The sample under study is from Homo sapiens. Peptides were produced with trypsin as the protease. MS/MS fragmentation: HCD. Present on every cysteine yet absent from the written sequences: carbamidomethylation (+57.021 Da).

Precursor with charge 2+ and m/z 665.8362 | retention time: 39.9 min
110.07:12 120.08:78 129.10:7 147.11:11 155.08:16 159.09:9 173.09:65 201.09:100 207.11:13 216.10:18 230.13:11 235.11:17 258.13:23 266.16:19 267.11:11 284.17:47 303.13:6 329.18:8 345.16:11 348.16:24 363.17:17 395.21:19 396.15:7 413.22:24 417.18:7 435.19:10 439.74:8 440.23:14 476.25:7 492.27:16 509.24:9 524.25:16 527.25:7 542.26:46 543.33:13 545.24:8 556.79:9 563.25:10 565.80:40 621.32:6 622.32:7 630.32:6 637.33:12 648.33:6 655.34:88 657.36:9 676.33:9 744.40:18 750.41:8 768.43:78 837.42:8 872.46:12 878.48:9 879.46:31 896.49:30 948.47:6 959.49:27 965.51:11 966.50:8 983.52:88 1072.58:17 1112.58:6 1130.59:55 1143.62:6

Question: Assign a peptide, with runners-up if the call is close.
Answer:
1. AQ[Deamidated]FSQILEEHK 99%

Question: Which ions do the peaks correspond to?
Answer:
y1	147.11
y2	284.17
y3	413.22
y4	542.26
y5	655.34
y6	768.43
y7	896.49
y8	983.52
y8^2+	492.27
y9	1130.59
y9^2+	565.80
y10^2+	630.32
b2	201.09
b3	348.16
b4	435.19
b5	563.25
b6	676.33
y1-H2O	129.10
y2-H2O	266.16
y3-H2O	395.21
y4-H2O	524.25
y5-H2O	637.33
y7-H2O	878.48
y7-NH3	879.46
y7-H2O^2+	439.74
y7-NH3^2+	440.23
y8-H2O	965.51
y8-NH3	966.50
y9-H2O	1112.58
y9-H2O^2+	556.79
y10-H2O^2+	621.32
b4-H2O	417.18
b5-H2O	545.24
a2	173.09
internal FS-CO	207.11
internal SQ	216.10
internal FS	235.11
internal EH	267.11
internal SQI	329.18
internal FSQ-H2O	345.16
internal FSQ	363.17
internal EEH	396.15
internal FSQI	476.25
internal LEEH	509.24
immonium H	110.07
immonium F	120.08

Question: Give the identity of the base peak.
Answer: Peak m/z 201.09 -> b2: the first 2 residues (AQ), charge 1+.

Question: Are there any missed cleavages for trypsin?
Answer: Missed sites: 0.

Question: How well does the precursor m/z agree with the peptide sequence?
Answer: Referenced to the computed m/z of 665.8355, the error is +1.0 ppm.

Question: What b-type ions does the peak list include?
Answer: b2, b3, b4, b5 and b6.